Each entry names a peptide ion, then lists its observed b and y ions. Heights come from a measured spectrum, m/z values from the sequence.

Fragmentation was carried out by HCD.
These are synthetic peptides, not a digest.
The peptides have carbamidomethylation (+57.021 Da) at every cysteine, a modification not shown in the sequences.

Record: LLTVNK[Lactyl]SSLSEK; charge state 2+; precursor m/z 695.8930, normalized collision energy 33
147.113 13 y1
227.175 59 b2
276.155 5 y2
328.223 22 b3
363.187 24 y3
425.729 2 y7++
427.292 1 b4
458.261 1 b8++
476.271 10 y4
482.751 9 y8++
541.334 2 b5
563.304 25 y5
639.351 1 y11++
650.336 52 y6
850.452 28 y7
964.495 100 y8
1063.563 45 y9
1164.611 94 y10
1277.695 8 y11

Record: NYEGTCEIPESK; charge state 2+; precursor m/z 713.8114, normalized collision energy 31
147.113 28 y1
234.145 26 y2
278.114 23 b2
363.187 5 y3
407.156 17 b3
431.702 2 y7++
460.240 100 y4
464.178 1 b4
482.226 1 y8++
565.225 1 b5
573.324 12 y5
702.367 3 y6
725.256 1 b6
854.299 5 b7
862.398 13 y7
963.445 19 y8
1020.467 23 y9
1149.509 14 y10
1193.478 1 b10

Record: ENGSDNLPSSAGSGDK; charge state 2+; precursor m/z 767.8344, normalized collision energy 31
147.113 8 y1
244.093 5 b2
262.140 1 y2
301.114 2 b3
319.161 5 y3
388.146 1 b4
403.188 1 y9++
406.193 5 y4
463.215 15 y5
503.173 1 b5
534.252 5 y6
617.216 2 b6
621.284 8 y7
646.292 1 y14++
703.313 2 y15++
708.316 13 y8
730.300 2 b7
805.369 100 y9
827.353 1 b8
918.453 7 y10
1032.496 5 y11
1072.454 1 b11
1129.476 1 b12
1147.523 4 y12
1234.555 2 y13
1291.576 5 y14

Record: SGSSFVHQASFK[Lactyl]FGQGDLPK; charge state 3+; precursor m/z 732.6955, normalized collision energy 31
145.061 26 b2
147.113 25 y1
232.093 9 b3
244.166 85 y2
319.125 1 b4
329.182 4 y6++
357.250 27 y3
431.227 7 y8++
466.193 5 b5
472.277 13 y4
494.728 3 b10++
529.298 33 y5
565.262 1 b6
648.335 2 y11++
668.320 14 b12++
702.321 19 b7
714.378 100 y7
830.379 12 b8
834.394 11 b15++
861.446 95 y8
901.416 15 b9
976.961 3 b18++
988.448 23 b10
1026.513 1 y18++
1055.024 4 y19++
1061.563 31 y9
1135.517 18 b11
1208.631 2 y10
1295.663 5 y11
1335.633 9 b12
1494.759 3 y13
1539.723 1 b14

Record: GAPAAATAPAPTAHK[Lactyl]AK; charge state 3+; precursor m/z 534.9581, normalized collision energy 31
129.066 10 b2
147.113 100 y1
218.150 10 y2
226.119 30 b3
278.166 2 y4++
297.156 23 b4
313.685 7 y5++
364.208 6 y6++
368.193 17 b5
412.735 94 y7++
418.266 5 y3
439.230 10 b6
496.780 36 y9++
532.298 24 y10++
555.325 8 y4
582.822 8 y11++
593.304 5 b14++
618.341 9 y12++
626.362 14 y5
653.859 10 y13++
689.378 2 y14++
727.410 13 y6
773.423 28 y16++
824.462 60 y7
876.457 1 b11
895.500 10 y8
992.552 27 y9
1063.589 3 y10
1164.637 1 y11
1185.601 1 b14
1235.674 1 y12
1377.749 1 y14